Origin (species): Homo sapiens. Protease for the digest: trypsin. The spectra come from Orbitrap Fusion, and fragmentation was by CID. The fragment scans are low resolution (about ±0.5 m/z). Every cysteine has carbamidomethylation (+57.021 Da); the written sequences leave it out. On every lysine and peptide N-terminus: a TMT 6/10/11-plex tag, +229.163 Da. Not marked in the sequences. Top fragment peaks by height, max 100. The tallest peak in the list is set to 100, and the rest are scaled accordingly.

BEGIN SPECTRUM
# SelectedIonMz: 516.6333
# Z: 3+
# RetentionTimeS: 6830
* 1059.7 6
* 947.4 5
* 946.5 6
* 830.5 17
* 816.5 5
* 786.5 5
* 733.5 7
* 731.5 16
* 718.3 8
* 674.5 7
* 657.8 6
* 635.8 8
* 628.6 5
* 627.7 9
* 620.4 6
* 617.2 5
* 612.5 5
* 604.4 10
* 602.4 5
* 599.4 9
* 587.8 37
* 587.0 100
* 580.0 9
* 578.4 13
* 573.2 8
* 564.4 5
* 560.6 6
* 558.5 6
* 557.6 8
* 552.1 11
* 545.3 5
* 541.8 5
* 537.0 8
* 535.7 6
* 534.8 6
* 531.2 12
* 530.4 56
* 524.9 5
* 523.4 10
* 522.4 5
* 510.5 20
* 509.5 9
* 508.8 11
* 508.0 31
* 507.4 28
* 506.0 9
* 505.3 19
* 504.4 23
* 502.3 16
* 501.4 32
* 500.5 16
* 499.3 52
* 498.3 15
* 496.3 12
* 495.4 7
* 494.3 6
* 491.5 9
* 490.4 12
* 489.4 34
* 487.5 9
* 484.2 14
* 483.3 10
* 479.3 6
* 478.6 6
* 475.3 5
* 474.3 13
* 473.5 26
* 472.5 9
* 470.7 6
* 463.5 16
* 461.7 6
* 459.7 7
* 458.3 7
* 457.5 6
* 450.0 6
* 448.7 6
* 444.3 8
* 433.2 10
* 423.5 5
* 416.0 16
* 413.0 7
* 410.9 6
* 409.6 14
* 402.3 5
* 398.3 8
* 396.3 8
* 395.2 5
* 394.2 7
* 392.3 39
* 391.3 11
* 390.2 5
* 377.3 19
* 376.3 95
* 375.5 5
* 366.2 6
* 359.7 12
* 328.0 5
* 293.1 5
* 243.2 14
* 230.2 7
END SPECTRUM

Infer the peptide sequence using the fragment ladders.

Precursor record: m/z 516.6333 | charge 3+ | neutral mass 1546.878 Da.

y series from the C-terminal end, starting value H2O + H+ (19.018):
y1 376.3: +357.3 = K(+229.16)
y2 489.4: +113.1 = L/I
y3 604.4: +115.0 = D
y4 718.3: +113.9 = N
y6 946.5: +228.2 = tentatively D + L/I, or E + V, or M + P, or N + N, order unknown
Subtract the last y ion from the whole peptide (MH+): 601.4 = a gap consistent with W + W, after taking off the terminal +229.16

b series, reading in from the N-terminus, initial value a proton (1.007):
b? 602.4: +601.4 = a gap consistent with W + W, after taking off the terminal +229.16
b? 731.5: +129.1 = E
b? 830.5: +99.0 = V

So far the sequence reads (601.4 Da)EVNDLK, with masses in place of the unread parts. L stands for leucine or isoleucine, which have the same mass.

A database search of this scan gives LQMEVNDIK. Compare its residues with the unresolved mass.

- (tmt)-LQM: calculated 601.346, observed 601.4
The whole peptide comes to 1546.879 Da, against 1546.878 measured.

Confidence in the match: fairly high, 90%
Could also be: ACRGRNDLK, very low, 10%
Ions assigned (first sequence): 359.7 y4++, 376.3 y1, 377.3 y1 isotope, 409.6 y5++, 416.0 b5++, 489.4 y2, 490.4 y2 isotope, 530.4 b7++, 587.0 b8++, 602.4 b3, 604.4 y3, 718.3 y4, 731.5 b4, 830.5 b5, 946.5 y6